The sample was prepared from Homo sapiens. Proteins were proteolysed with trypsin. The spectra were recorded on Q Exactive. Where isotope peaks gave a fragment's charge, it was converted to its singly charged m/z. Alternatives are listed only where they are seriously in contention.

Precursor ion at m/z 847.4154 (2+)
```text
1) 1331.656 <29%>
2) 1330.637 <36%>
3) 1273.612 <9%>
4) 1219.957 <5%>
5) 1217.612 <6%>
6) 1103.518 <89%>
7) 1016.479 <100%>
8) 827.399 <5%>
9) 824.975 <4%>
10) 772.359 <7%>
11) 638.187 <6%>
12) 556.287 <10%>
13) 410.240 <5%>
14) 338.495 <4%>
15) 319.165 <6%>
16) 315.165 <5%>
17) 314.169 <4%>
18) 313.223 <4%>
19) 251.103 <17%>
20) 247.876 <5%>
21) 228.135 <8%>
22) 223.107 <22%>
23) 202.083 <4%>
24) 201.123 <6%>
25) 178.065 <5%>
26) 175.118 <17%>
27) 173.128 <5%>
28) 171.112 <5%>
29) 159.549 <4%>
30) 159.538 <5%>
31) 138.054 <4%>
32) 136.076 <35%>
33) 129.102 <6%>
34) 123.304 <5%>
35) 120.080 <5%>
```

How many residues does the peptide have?
It has 15 residues.

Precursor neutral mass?
That works out to 1692.816 Da: (m/z − 1.00728) × 2.

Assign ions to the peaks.
175.118 -> y1 +R; 556.287 -> y4 +YAF; 772.359 -> y6 +SE; 1016.479 -> y8 +PF; 1103.518 -> y9 +S; 1273.612 -> y11 +GL; 1330.637 -> y12 +G; 251.103 -> b2 +YS; 223.107 -> a2; 171.112 -> IG internal; 173.128 -> SI-CO internal; 201.123 -> SI internal; 228.135 -> IGG internal; 315.165 -> SIGG internal; 120.080 -> immonium F; 136.076 -> immonium Y

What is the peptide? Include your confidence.
#1 YSIGGLSPFSEYAFR [very strong, 99%]